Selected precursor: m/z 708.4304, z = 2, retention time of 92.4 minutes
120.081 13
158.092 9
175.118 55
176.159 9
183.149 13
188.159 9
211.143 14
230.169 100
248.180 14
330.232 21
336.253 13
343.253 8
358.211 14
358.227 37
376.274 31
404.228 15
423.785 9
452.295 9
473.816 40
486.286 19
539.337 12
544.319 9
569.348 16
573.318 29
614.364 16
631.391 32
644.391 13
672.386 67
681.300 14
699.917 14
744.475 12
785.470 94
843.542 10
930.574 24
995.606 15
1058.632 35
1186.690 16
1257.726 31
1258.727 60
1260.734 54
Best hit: [TMT6plex]-QQSVIPIFVR, 99%
Modified residues: a TMT 6/10/11-plex tag on the N-terminus | Molecular formula: C63[13C]4H111N16[15N]O16 | Error: -2.6 ppm | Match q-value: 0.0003 | Source protein: Armadillo segment polarity protein (arm, P18824) | Position in protein: 605-614 | Observed mass: 1414.846 Da | Order taken from the database: P6-I7, F8-V9
Peak annotations: 120.081 [imm. F]; 158.092 [y1-NH3]; 175.118 [y1]; 183.149 [IP-CO internal]; 211.143 [IP internal]; 230.169 [tag ion]; 330.232 [a1]; 358.211 [PIF internal]; 358.227 [b1]; 404.228 [y3-NH3]; 486.286 [b2]; 573.318 [b3]; 614.364 [y5-NH3]; 631.391 [y5]; 644.391 [a4]; 672.386 [b4]; 699.917 [precursor-NH3(2+)]; 744.475 [y6]; 785.470 [b5]; 843.542 [y7]; 930.574 [y8]; 995.606 [b7]; 1058.632 [y9]

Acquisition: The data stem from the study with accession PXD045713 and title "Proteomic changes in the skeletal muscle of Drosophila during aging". Taxonomy: Drosophila melanogaster. Sample details: run type: fraction series; strain: w1118; material: thorax (skeletal muscle), male; mixed conditions: age 1 week and 8 weeks; fraction: 4. Digested with trypsin. Precursors were fragmented using HCD; instrument: Orbitrap Fusion.